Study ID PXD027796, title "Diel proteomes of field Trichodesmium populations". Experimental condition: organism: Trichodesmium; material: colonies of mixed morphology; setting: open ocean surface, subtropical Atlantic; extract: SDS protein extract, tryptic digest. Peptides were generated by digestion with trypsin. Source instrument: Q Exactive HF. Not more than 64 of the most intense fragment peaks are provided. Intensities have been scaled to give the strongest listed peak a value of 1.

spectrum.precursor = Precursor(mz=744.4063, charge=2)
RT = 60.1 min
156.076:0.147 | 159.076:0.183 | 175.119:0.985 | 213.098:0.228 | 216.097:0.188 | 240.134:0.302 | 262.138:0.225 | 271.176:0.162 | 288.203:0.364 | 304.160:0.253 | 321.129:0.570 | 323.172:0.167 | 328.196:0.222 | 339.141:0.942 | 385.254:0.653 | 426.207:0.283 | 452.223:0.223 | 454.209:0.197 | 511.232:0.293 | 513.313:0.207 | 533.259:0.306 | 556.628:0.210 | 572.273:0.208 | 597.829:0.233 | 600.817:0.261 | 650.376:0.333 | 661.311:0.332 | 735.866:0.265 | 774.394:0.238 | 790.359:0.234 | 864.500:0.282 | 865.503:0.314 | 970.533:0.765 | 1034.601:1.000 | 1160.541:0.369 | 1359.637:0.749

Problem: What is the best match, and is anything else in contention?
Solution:
1. SATGHGLTLHQPIR - 0.99

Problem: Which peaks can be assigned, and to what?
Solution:
175.12 y1
288.20 y2
385.25 y3
513.31 y4
650.38 y5
864.50 y7
1034.60 y9
159.08 b2
454.21 b5
511.23 b6
600.82 b12²⁺
271.18 y2-NH3
426.21 a5

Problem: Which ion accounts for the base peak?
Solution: It is y9 at m/z 1034.601: the last 9 residues (GLTLHQPIR), charge 1+.